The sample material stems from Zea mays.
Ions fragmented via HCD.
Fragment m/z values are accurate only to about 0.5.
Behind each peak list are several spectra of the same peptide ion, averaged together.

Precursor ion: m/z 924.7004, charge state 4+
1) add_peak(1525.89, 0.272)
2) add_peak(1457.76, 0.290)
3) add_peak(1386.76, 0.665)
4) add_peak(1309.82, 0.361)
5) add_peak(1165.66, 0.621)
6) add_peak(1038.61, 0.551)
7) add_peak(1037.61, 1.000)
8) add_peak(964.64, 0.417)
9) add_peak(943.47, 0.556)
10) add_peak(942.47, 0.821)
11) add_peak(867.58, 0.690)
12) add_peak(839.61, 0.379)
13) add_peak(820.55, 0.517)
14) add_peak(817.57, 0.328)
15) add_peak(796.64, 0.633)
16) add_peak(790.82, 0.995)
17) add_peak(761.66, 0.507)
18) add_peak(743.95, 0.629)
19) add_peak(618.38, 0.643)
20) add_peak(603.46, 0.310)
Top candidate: EVFEGHLGGRPNQIGDAAGHEGASVNEEDLIQPPR
Estimated confidence: possible, 60%
Peak identities:
1309.82,y_11
743.95,b_22+++
867.58,b_26+++
796.64,b_15++ or b_24+++